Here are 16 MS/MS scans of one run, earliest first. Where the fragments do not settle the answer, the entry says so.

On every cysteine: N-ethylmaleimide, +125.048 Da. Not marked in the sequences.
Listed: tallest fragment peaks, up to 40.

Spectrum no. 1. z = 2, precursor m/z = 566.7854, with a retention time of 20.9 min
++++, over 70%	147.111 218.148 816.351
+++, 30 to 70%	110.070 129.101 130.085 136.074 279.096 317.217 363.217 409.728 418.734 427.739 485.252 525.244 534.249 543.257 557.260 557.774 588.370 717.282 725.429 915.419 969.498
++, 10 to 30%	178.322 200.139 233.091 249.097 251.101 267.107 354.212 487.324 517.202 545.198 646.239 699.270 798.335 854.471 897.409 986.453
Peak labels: 147.11: y1+ +K | 218.15: y2+ +A | 317.22: y3+ +V | 487.32: y5+ +AV | 588.37: y6+ +T | 725.43: y7+ +H | 363.22: y7++ | 854.47: y8+ +E | 427.74: y8++ | 969.50: y9+ +D | 485.25: y9++ | 279.10: b2+ +YD | 545.20: b4+ +EH | 646.24: b5+ +T | 717.28: b6+ +A | 816.35: b7+ +V | 915.42: b8+ +V | 986.45: b9+ +A | 129.10: y1-H2O+ | 130.09: y1-NH3+ | 200.14: y2-H2O+ | 354.21: y7-H2O++ | 418.73: y8-H2O++ | 699.27: b6-H2O+ | 798.34: b7-H2O+ | 897.41: b8-H2O+ | 251.10: a2+ | 517.20: a4+ | 557.77: p-H2O++ | 249.10: internal-EH-H2O | 267.11: internal-EH | 110.07: imm. H | 136.07: imm. Y
Sequences that fit:
1. YDEHTAVVAK: 0.99
Elemental formula: C50H77N13O17; Measured neutral mass: 1131.556 Da

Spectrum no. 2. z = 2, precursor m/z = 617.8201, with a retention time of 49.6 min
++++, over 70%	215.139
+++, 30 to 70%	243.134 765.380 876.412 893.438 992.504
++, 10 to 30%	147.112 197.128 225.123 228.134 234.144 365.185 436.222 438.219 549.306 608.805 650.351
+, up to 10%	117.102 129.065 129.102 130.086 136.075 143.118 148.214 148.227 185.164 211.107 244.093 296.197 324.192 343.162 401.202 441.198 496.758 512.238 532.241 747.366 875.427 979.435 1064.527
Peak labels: 147.11: y1+ +K | 234.14: y2+ +S | 365.19: y3+ +M | 436.22: y4+ +A | 549.31: y5+ +L | 650.35: y6+ +T | 765.38: y7+ +D | 893.44: y8+ +Q | 992.50: y9+ +V | 496.76: y9++ | 243.13: b2+ +EI | 129.10: y1-H2O+ | 130.09: y1-NH3+ | 747.37: y7-H2O+ | 875.43: y8-H2O+ | 876.41: y8-NH3+ | 438.22: y8-H2O++ | 225.12: b2-H2O+ | 324.19: b3-H2O+ | 215.14: a2+ | 228.13: internal-VQ | 244.09: internal-QD | 343.16: internal-VQD | 401.20: internal-DTLA
Sequences that fit:
1. EIVQDTLAMSK: 0.99
Elemental formula: C52H91N13O19S; Measured neutral mass: 1233.626 Da

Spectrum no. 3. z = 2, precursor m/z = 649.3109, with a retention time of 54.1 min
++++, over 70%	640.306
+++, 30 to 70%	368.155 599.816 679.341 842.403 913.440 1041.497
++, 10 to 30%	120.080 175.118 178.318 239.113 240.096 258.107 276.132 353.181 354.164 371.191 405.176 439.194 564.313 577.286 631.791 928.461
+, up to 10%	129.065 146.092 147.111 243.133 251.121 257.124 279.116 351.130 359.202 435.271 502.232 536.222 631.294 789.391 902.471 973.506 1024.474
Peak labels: 175.12: y1+ +R | 435.27: y3+ +LF | 564.31: y4+ +E | 679.34: y5+ +D | 842.40: y6+ +Y | 913.44: y7+ +A | 1041.50: y8+ +Q | 257.12: b2+ +QQ | 1024.47: y8-NH3+ | 239.11: b2-H2O+ | 240.10: b2-NH3+ | 368.16: b3-NH3+ | 439.19: b4-NH3+ | 640.31: p-H2O++ | 243.13: internal-EL | 120.08: imm. F
Sequences that fit:
1. QQQAYDELFR: 0.99
Elemental formula: C57H84N16O19; Measured neutral mass: 1296.607 Da

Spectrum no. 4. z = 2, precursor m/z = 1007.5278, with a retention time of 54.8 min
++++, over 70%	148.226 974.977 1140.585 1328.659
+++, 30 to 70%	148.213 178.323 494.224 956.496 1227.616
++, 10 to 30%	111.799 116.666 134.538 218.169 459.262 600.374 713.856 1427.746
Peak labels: 600.37: y6+ | 956.50: y10+ | 1140.59: y12+ +PS | 1227.62: y13+ +S | 1328.66: y14+ +T | 1427.75: y15+ +V | 459.26: b4+
Sequences that fit:
1. VVLM[+15.9949]QVTSPSPGDSPALATK: 0.90
Elemental formula: C87H148N22O30S; Measured neutral mass: 2013.041 Da

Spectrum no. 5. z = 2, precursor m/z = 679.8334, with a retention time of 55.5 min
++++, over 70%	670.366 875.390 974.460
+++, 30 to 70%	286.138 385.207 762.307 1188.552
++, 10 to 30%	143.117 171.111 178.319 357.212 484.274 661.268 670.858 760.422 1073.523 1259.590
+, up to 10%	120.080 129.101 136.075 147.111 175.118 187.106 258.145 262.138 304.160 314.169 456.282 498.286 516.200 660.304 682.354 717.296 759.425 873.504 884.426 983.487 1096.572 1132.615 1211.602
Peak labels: 175.12: y1+ +R | 304.16: y2+ +E | 762.31: y5+ +TCE | 875.39: y6+ +I | 974.46: y7+ +V | 1073.52: y8+ +V | 1188.55: y9+ +D | 1259.59: y10+ +A | 171.11: b2+ +VA | 286.14: b3+ +D | 385.21: b4+ +V | 484.27: b5+ +V | 143.12: a2+ | 258.15: a3+ | 357.21: a4+ | 456.28: a5+ | 314.17: internal-DVV
Sequences that fit:
1. VADVVITCEER: 0.99
Elemental formula: C57H95N15O21S; Measured neutral mass: 1357.652 Da

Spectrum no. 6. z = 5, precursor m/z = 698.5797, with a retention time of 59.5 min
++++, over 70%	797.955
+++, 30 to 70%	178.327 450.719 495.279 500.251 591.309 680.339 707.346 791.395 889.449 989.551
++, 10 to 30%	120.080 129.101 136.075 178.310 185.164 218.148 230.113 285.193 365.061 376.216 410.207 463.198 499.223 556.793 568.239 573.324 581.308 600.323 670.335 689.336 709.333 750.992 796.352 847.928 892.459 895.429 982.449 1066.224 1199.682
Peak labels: 989.55: y9+ | 495.28: y9++ | 1199.68: y11+ +PL | 797.96: y15++ | 230.11: b3+ +TGA | 707.35: b14++ | 791.40: b16++ +PA | 847.93: b17++ +L | 129.10: y1-H2O+ | 889.45: b9-H2O+
Sequences that fit:
1. TGAIEAVQHPHASNPALTVPLGQPLPPPPNRPSK: 0.60
Measured neutral mass: 3487.862 Da

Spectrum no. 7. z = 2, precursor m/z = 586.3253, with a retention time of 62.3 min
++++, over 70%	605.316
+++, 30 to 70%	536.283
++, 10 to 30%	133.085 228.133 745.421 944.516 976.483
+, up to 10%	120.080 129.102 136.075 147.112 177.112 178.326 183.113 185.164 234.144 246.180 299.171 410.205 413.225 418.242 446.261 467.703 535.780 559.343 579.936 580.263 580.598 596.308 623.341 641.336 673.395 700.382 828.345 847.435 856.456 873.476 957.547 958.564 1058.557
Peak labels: 147.11: y1+ +K | 246.18: y2+ +V | 446.26: y4+ +AE | 559.34: y5+ +L | 745.42: y6+ +W | 873.48: y7+ +Q | 944.52: y8+ +A | 1058.56: y9+ +N | 228.13: b2+ +LN | 299.17: b3+ +A | 129.10: y1-H2O+ | 856.46: y7-NH3+ | 410.21: b4-NH3+
Sequences that fit:
1. LNAQWLAEVK: 0.99
Elemental formula: C54H86N14O15; Measured neutral mass: 1170.636 Da

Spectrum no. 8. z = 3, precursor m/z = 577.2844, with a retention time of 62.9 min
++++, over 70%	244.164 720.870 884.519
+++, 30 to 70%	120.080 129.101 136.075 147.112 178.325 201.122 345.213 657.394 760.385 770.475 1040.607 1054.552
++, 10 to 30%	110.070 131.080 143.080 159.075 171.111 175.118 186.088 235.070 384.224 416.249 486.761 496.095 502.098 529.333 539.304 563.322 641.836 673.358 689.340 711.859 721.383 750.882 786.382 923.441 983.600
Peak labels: 147.11: y1+ +K | 244.16: y4++ +LNI | 1054.55: y9+ | 641.84: y11++ +DI | 720.87: y13++ +GT | 786.38: y14++ +M | 159.08: b2+ +AS | 129.10: y1-H2O+ | 721.38: y6-H2O+ | 711.86: y13-H2O++ | 131.08: a2+ | 110.07: imm. H
Sequences that fit:
1. ASMGTDISEVDHLNIK: 0.90
Elemental formula: C72H120N20O27S; Measured neutral mass: 1728.831 Da

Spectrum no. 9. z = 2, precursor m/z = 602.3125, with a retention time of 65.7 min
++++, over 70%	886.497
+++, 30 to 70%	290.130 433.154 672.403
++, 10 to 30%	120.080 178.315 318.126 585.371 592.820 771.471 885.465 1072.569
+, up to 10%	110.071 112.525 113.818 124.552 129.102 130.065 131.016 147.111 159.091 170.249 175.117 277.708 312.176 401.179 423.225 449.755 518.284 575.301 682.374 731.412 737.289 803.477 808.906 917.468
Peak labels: 175.12: y1+ +R | 585.37: y5+ | 672.40: y6+ +S | 771.47: y7+ +V | 886.50: y8+ +D | 1072.57: y9+ +W | 318.13: b2+ +MW | 433.15: b3+ +D | 290.13: a2+ | 401.18: internal-WDV | 159.09: imm. W
Sequences that fit:
1. MWDVSPTLVR: 0.99
Elemental formula: C54H86N14O15S; Measured neutral mass: 1202.610 Da

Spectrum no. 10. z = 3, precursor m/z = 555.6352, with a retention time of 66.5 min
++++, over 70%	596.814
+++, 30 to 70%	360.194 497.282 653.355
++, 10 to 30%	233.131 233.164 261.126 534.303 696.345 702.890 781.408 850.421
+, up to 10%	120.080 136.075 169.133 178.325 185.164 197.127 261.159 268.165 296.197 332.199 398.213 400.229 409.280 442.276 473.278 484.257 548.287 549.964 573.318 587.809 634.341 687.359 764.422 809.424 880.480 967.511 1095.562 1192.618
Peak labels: 400.23: y3+ +PQR | 497.28: y4+ +P | 634.34: y5+ +H | 781.41: y6+ +F | 880.48: y7+ +V | 967.51: y8+ +S | 484.26: y8++ | 1095.56: y10+ +GA | 548.29: y10++ | 1192.62: y11+ +P | 596.81: y11++ | 653.36: y12++ +L | 702.89: y13++ +V | 261.13: b2+ +M[+15.9949]L | 360.19: b3+ +V | 473.28: b4+ +L | 587.81: y11-H2O++ | 197.13: b2-CH4SO+ | 296.20: b3-CH4SO+ | 409.28: b4-CH4SO+ | 233.13: a2+ | 332.20: a3+ | 534.30: p-CH4SO+++ | 549.96: p-NH3+++ | 268.17: internal-LPG | 120.08: imm. F
Sequences that fit:
1. M[+15.9949]LVLPGASVFHPPQR: 0.99
Elemental formula: C76H121N21O19S; Measured neutral mass: 1663.884 Da

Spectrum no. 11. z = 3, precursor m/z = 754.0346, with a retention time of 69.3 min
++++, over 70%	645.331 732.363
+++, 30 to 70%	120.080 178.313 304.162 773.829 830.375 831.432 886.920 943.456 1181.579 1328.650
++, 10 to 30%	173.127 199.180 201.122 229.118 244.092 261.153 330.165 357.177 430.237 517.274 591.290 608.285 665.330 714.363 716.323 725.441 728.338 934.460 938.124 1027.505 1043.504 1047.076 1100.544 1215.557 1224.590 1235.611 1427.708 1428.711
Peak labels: 304.16: y2+ +ER | 728.34: y6+ | 1215.56: y11+ | 608.29: y11++ | 716.32: y13++ +ES | 773.83: y14++ +D | 830.38: y15++ +L | 886.92: y16++ +I | 943.46: y17++ +L | 1043.50: b20++ | 934.46: y17-H2O++ | 244.09: b3-H2O+ | 357.18: b4-H2O+
Sequences that fit:
1. SSSILILDESTASLDHATDER: 0.90
Elemental formula: C93H154N26O39; Measured neutral mass: 2259.082 Da
Likely co-fragmented peptide: DLTVLSQHTDAFVVSGASPTGR, charge 3, m/z 753.38; its peaks: 229.12: b2+ | 330.17: b3+ | 517.27: y5+ | 645.33: y7+ | 732.36: y8+ | 831.43: y9+ | 1181.58: b11+ | 1328.65: b12+

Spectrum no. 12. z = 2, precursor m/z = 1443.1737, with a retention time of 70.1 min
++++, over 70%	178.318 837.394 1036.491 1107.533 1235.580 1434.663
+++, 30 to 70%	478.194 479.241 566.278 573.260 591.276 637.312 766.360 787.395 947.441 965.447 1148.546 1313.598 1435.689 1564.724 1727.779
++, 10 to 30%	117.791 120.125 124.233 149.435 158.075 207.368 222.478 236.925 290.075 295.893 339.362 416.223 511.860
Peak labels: 479.24: y5+ | 566.28: y6+ +S | 637.31: y7+ +A | 766.36: y8+ +E | 837.39: y9+ +A | 965.45: y10+ +Q | 1036.49: y11+ +A | 1107.53: y12+ +A | 1235.58: y13+ +Q | 1434.66: y15+ +AQ | 591.28: b6+ | 787.40: b8+ +PV | 947.44: y10-H2O+ | 573.26: b6-H2O+
Sequences that fit:
1. IFGGSEPVTAAEYEAQQAAQAEASTSSGK: 0.90
Elemental formula: C122H189N33O48; Measured neutral mass: 2884.333 Da

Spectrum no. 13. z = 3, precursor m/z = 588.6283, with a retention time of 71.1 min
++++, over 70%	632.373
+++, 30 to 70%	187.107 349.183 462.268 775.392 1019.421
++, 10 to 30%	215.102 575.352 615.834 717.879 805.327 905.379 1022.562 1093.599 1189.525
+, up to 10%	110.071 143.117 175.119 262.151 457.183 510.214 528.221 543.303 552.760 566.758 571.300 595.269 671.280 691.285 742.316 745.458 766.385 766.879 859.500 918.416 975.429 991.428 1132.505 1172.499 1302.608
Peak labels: 175.12: y1+ +R | 262.15: y2+ +S | 349.18: y3+ +S | 462.27: y4+ +L | 575.35: y5+ +L | 632.37: y6+ +G | 745.46: y7+ +I | 859.50: y8+ +N | 1022.56: y9+ +Y | 1093.60: y10+ +A | 615.83: y11++ +H | 717.88: y13++ +GF | 775.39: y14++ +D | 215.10: b2+ +DV | 671.28: b6+ | 742.32: b7+ +A | 905.38: b8+ +Y | 1019.42: b9+ +N | 510.21: b9++ | 1132.51: b10+ +I | 566.76: b10++ | 1189.53: b11+ +G | 595.27: b11++ | 1302.61: b12+ +L | 766.39: y14-H2O++ | 766.88: y14-NH3++ | 1172.50: b11-NH3+ | 187.11: a2+ | 991.43: a9+ | 457.18: internal-DGFH | 110.07: imm. H
Sequences that fit:
1. DVDGFHAYNIGLLSSR: 0.99
Elemental formula: C78H118N22O25; Measured neutral mass: 1762.863 Da

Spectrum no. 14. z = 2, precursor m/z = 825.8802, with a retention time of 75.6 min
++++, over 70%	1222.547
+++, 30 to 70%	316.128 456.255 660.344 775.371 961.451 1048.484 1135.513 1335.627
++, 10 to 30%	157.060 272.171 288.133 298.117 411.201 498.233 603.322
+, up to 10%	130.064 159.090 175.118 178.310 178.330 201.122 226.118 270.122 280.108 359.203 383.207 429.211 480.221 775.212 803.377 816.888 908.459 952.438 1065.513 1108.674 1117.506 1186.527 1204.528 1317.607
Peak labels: 175.12: y1+ +R | 272.17: y2+ +P | 359.20: y3+ +S | 456.26: y4+ +P | 603.32: y5+ +F | 660.34: y6+ +G | 775.37: y7+ +D | 961.45: y8+ +W | 1048.48: y9+ +S | 1135.51: y10+ +S | 1222.55: y11+ +S | 1335.63: y12+ +L | 316.13: b2+ +EW | 429.21: b3+ +L | 1117.51: y10-H2O+ | 1204.53: y11-H2O+ | 1317.61: y12-H2O+ | 298.12: b2-H2O+ | 411.20: b3-H2O+ | 498.23: b4-H2O+ | 288.13: a2+ | 201.12: internal-LS | 159.09: imm. W
Sequences that fit:
1. EWLSSSWDGFPSPR: 0.99
Elemental formula: C76H103N19O23; Measured neutral mass: 1649.746 Da

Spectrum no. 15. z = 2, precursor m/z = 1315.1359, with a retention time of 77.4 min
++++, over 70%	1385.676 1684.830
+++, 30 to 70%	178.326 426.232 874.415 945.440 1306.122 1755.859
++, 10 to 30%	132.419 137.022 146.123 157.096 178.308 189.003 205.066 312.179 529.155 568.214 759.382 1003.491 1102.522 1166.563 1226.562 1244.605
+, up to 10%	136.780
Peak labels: 312.18: y2+ +HR | 1003.49: y8+ | 1385.68: y12+ | 1684.83: y15+ +PTT | 1755.86: y16+ +A | 1102.52: y19++ +WFD | 1166.56: y20++ +Q | 426.23: b4+ | 759.38: b6+ +WF | 874.42: b7+ +D | 945.44: b8+ +A | 1244.61: b11+ +PTT | 1226.56: b11-H2O+ | 157.10: a2+ | 1306.12: p-H2O++
Sequences that fit:
1. SPLQWFDAPTTPEGVETQYGIHR: 0.90
Elemental formula: C119H173N31O37; From protein: VLRF1 domain-containing protein (FGENESH: predicted gene_16.80, A0A0K3CQB2); Protein positions: 180-202; Measured neutral mass: 2628.257 Da

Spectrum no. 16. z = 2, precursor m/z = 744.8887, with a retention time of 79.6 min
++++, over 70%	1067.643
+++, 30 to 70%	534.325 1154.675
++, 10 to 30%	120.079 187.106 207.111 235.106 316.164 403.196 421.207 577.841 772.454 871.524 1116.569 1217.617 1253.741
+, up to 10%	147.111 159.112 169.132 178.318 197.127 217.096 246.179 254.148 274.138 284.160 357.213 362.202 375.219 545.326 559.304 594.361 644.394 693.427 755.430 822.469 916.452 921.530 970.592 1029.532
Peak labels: 147.11: y1+ +K | 362.20: y3+ +TN | 916.45: y7+ | 1029.53: y8+ +L | 1116.57: y9+ +S | 1217.62: y10+ +T | 254.15: b3-H2O+
Sequences that fit:
1. ASLTSLCNLVTNK: 0.90
Elemental formula: C63H109N17O22S; Measured neutral mass: 1487.763 Da

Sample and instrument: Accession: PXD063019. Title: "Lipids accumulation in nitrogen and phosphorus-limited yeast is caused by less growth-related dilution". Species in the dataset: Yarrowia lipolytica and Rhodotorula toruloides. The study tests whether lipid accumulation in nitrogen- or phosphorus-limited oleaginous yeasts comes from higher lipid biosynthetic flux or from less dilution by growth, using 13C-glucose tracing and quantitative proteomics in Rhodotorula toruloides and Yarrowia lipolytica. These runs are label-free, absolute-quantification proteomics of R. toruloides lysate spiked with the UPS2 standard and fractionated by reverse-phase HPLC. Experimental condition: strain: IFO0880; material: cells; method: label-free data-dependent acquisition, Orbitrap Fusion Lumos. Proteolysis was carried out with trypsin. Fragmentation by HCD.